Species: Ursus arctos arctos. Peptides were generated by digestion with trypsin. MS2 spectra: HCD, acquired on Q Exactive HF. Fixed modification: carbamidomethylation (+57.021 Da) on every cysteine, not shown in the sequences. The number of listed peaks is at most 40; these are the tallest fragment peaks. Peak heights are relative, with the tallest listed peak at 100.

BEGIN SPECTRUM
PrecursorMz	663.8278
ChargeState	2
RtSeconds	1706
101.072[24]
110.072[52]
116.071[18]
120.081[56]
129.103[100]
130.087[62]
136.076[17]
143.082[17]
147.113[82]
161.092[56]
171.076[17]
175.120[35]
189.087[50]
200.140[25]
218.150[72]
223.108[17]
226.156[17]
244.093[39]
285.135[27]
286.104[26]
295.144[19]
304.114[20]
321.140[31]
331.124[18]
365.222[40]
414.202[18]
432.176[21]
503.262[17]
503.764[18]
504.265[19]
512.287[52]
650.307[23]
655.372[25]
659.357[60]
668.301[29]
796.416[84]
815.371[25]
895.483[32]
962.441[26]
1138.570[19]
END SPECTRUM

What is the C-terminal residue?
K, lysine.

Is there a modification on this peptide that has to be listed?
Nope.

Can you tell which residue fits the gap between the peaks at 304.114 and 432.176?
The distance between the peaks is 128.062, which fits the residue mass of glutamine (Q), 128.059.

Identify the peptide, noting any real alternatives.
TSDQVHFFFAK, probability 0.99

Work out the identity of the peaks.
y1 = 147.11, y2 = 218.15, y3 = 365.22, y4 = 512.29, y5 = 659.36, y6 = 796.42, y7 = 895.48, y9 = 1138.57, b2 = 189.09, b3 = 304.11, b4 = 432.18, b6 = 668.30, b7 = 815.37, b8 = 962.44, y1-H2O = 129.10, y1-NH3 = 130.09, y2-H2O = 200.14, y8-NH3^2+ = 503.76, b2-H2O = 171.08, b3-H2O = 286.10, a2 = 161.09, internal DQ = 244.09, internal HF = 285.14, internal FF = 295.14, internal SDQ = 331.12, Imm-Q = 101.07, Imm-H = 110.07, Imm-F = 120.08, y8-NH3^2+ 13C = 504.27

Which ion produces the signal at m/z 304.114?
m/z 304.114 is assigned as b3, that is, the first 3 residues (TSD), charge 1+.

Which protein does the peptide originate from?
Antithrombin-III (SERPINC1, A0A452RZB4, Ursus americanus), residues 148 to 158.